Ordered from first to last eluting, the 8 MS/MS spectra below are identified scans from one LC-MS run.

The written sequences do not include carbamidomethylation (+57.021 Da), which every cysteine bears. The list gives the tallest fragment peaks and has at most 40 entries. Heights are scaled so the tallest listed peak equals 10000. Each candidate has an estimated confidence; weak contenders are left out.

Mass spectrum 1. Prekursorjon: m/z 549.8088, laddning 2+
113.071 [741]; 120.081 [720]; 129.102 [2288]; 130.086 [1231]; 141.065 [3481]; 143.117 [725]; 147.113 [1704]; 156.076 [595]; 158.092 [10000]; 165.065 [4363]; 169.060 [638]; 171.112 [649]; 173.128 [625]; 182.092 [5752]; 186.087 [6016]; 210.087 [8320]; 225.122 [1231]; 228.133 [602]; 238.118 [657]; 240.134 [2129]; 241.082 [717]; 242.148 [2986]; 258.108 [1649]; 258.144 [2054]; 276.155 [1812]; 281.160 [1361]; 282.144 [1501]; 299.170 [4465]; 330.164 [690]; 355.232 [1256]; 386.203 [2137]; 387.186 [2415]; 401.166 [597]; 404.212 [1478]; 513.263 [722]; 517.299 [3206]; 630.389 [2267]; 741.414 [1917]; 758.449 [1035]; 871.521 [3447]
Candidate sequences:
1. [Acetyl]-NAIQLLQEK, 99%
Mass error: -4.6 ppm
Ion assignments: y1-H2O+ 129.102 | y1-NH3+ 130.086 | y1+ 147.113 | b2-H2O+ 210.087 | y2-H2O+ 258.144 | y2+ 276.155 | internal-IQL 355.232 | y3-H2O+ 386.203 | y3-NH3+ 387.186 | y3+ 404.212 | y4+ 517.299 | y5+ 630.389 | y6-NH3+ 741.414 | y6+ 758.449 | y7+ 871.521

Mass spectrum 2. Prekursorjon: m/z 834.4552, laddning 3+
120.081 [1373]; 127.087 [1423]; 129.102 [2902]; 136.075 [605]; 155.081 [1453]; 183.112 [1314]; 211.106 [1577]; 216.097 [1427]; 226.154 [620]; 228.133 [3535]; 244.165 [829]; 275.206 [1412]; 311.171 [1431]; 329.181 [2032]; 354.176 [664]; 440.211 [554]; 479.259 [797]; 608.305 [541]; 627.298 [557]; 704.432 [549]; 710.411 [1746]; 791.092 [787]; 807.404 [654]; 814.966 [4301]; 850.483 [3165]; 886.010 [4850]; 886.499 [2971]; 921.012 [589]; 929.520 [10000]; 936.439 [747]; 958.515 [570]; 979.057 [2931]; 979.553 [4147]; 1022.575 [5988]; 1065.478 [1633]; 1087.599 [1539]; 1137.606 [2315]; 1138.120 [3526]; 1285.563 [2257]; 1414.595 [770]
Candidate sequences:
1. LNTESVSAAPSAARELSLTSQLKK, 90%
Mass error: -2.4 ppm
Ion assignments: y1-H2O+ 129.102 | b2-NH3+ 211.106 | internal-NT 216.097 | b2+ 228.133 | y2+ 275.206 | b3-H2O+ 311.171 | b3+ 329.181 | b4-H2O+ 440.211 | b6-NH3+ 627.298 | y6+ 704.432 | y15++ 814.966 | y16++ 850.483 | y17++ 886.010 | y18-NH3++ 921.012 | y18++ 929.520 | y19++ 979.057 | y19++ isotope 979.553 | y20++ 1022.575 | y22++ 1137.606

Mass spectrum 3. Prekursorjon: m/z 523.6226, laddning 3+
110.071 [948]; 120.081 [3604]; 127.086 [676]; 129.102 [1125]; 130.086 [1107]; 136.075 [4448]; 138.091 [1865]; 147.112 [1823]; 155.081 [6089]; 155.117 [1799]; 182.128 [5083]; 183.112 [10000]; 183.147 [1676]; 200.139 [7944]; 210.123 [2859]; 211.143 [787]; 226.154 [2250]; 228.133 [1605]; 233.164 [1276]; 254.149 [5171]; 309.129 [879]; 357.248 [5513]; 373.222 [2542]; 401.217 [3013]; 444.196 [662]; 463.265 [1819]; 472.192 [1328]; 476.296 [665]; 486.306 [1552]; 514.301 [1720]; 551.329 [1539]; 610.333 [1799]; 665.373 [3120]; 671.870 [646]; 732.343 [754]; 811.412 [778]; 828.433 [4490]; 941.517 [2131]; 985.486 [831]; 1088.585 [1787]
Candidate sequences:
1. QVPGVFLYNGHPIK, 99%
Mass error: -3.3 ppm
Ion assignments: immonium H 110.071 | immonium F 120.081 | internal-PG-CO 127.086 | y1-H2O+ 129.102 | y1-NH3+ 130.086 | immonium Y 136.075 | y1+ 147.112 | internal-PG 155.081 | internal-PI-CO 183.147 | a2+ 200.139 | b2-H2O+ 210.123 | internal-PI 211.143 | b2+ 228.133 | internal-VPG 254.149 | internal-NGH 309.129 | y3+ 357.248 | internal-PGVF 401.217 | b5-H2O+ 463.265 | internal-YNGH 472.192 | y4-H2O+ 476.296 | internal-PGVFL 514.301 | y5+ 551.329 | b6-H2O+ 610.333 | y6+ 665.373 | y7-NH3+ 811.412 | y7+ 828.433 | y8+ 941.517 | y9+ 1088.585

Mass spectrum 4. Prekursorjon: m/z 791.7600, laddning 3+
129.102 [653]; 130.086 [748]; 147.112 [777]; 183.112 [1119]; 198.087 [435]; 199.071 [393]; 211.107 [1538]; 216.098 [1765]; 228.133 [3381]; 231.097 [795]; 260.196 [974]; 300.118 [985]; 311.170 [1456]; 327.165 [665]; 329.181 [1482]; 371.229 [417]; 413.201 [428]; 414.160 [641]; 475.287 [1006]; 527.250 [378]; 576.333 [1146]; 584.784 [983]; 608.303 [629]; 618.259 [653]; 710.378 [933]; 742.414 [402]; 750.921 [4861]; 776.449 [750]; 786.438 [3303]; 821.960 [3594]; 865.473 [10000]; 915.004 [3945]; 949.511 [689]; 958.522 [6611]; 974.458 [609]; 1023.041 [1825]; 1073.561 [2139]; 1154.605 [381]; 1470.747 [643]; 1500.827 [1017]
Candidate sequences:
1. LNTESVSAAPSAARELSLTSQLK, 99%
Mass error: +1.5 ppm
Ion assignments: y1-H2O+ 129.102 | y1-NH3+ 130.086 | y1+ 147.112 | internal-NT-H2O 198.087 | b2-NH3+ 211.107 | internal-NT 216.098 | b2+ 228.133 | internal-TE 231.097 | y2+ 260.196 | b3-H2O+ 311.170 | internal-SAAP 327.165 | b3+ 329.181 | y3-NH3+ 371.229 | y4+ 475.287 | y5+ 576.333 | y14-NH3++ 742.414 | y14++ 750.921 | y7+ 776.449 | y15++ 786.438 | y16++ 821.960 | y17++ 865.473 | y18++ 915.004 | y19-H2O++ 949.511 | y19++ 958.522 | y20++ 1023.041 | y21++ 1073.561 | y14+ 1500.827

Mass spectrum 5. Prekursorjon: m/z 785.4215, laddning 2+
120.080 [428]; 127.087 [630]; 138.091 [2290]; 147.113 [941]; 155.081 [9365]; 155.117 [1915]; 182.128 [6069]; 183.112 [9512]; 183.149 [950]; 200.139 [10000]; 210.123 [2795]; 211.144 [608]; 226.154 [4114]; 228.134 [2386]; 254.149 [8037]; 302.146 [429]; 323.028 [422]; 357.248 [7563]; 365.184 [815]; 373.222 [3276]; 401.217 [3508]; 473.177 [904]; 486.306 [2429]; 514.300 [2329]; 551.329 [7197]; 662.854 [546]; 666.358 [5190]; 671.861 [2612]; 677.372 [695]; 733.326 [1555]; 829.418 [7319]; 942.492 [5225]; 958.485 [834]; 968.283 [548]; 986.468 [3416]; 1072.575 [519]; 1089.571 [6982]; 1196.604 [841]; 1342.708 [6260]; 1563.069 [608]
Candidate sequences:
1. QVPGVFLYN[Deamidated]GHPIK, 99%
Mass error: -4.2 ppm
Ion assignments: immonium F 120.080 | internal-PG-CO 127.087 | y1+ 147.113 | internal-PG 155.081 | internal-PI-CO 183.149 | a2+ 200.139 | b2-H2O+ 210.123 | internal-PI 211.144 | b2+ 228.134 | internal-VPG 254.149 | y3+ 357.248 | b4-NH3+ 365.184 | internal-PGVF 401.217 | internal-YN[Deamidated]GH 473.177 | internal-PGVFL 514.300 | y5+ 551.329 | y6+ 666.358 | y12++ 671.861 | y7+ 829.418 | y8+ 942.492 | y9+ 1089.571 | y12+ 1342.708

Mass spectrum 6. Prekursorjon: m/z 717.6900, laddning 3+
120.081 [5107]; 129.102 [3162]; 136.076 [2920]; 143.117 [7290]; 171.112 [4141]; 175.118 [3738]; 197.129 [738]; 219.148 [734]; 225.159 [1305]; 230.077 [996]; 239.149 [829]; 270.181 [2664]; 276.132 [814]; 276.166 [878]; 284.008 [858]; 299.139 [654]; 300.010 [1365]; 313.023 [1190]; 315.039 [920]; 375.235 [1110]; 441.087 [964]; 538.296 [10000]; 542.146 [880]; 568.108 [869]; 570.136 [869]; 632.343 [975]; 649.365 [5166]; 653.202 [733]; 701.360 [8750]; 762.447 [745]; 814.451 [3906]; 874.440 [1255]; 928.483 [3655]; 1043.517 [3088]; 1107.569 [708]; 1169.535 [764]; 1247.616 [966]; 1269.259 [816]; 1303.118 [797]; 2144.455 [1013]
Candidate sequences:
1. GLVFQKDDGFDNLYYVTR picked at isotope +1, 90%
Ion assignments: immonium F 120.081 | immonium Y 136.076 | a2+ 143.117 | b2+ 171.112 | y1+ 175.118 | internal-DN 230.077 | b3+ 270.181 | internal-FQ 276.132 | y2+ 276.166 | y3+ 375.235 | y4+ 538.296 | y5+ 701.360 | y6+ 814.451 | y7+ 928.483 | y8+ 1043.517 | y10+ 1247.616

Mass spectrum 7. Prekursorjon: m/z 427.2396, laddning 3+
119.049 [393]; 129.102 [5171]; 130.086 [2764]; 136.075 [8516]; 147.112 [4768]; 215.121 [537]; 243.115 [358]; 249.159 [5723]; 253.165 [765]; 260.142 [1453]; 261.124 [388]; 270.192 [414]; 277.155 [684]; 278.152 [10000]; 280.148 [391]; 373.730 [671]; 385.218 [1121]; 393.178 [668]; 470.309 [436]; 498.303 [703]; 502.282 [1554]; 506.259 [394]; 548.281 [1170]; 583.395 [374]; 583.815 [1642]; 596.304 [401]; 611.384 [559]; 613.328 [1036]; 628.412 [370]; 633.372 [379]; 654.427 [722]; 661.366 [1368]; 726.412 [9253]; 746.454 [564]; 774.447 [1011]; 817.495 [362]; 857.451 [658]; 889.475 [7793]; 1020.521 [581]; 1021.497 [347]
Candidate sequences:
1. LYIRDILDMK, 99%
Mass error: -2.8 ppm
Ion assignments: y1-H2O+ 129.102 | y1-NH3+ 130.086 | immonium Y 136.075 | y1+ 147.112 | a2+ 249.159 | y2-H2O+ 260.142 | y2-NH3+ 261.124 | internal-IR 270.192 | b2+ 277.155 | y2+ 278.152 | internal-IRD 385.218 | y3+ 393.178 | internal-IRDI 498.303 | y8++ 502.282 | y4+ 506.259 | internal-YIRD 548.281 | y9++ 583.815 | a5+ 633.372 | b5+ 661.366 | a6+ 746.454 | b6+ 774.447

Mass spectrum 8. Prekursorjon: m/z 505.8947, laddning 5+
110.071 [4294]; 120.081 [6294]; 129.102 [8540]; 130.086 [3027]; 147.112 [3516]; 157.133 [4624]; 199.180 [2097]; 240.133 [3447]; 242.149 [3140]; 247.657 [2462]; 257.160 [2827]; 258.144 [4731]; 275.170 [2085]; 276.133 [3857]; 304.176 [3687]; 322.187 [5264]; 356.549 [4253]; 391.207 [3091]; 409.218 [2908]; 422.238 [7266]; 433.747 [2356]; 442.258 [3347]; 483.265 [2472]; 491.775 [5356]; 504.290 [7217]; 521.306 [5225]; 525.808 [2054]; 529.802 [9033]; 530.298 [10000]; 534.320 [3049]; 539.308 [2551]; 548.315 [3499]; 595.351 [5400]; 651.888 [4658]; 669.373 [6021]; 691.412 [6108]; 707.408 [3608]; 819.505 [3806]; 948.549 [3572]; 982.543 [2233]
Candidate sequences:
1. AIHSIFKNAIQLLQEKGLVFQK, 99%
Mass error: -6.3 ppm
Ion assignments: immonium H 110.071 | immonium F 120.081 | y1-H2O+ 129.102 | y1-NH3+ 130.086 | y1+ 147.112 | a2+ 157.133 | internal-IQ 242.149 | y2-H2O+ 257.160 | y2-NH3+ 258.144 | y2+ 275.170 | internal-FQ 276.133 | b3-H2O+ 304.176 | b3+ 322.187 | b4-H2O+ 391.207 | b4+ 409.218 | y3+ 422.238 | b9-NH3++ 483.265 | b9++ 491.775 | b5-H2O+ 504.290 | y4+ 521.306 | y9-H2O++ 529.802 | y9-NH3++ 530.298 | b10-H2O++ 539.308 | b10++ 548.315 | y10++ 595.351 | y11++ 651.888 | b6+ 669.373 | y6+ 691.412 | y12-NH3++ 707.408 | y7+ 819.505 | y8+ 948.549 | b9+ 982.543

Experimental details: The sample under study is from Homo sapiens. Protein digestion was performed with trypsin. The method of fragmentation was HCD.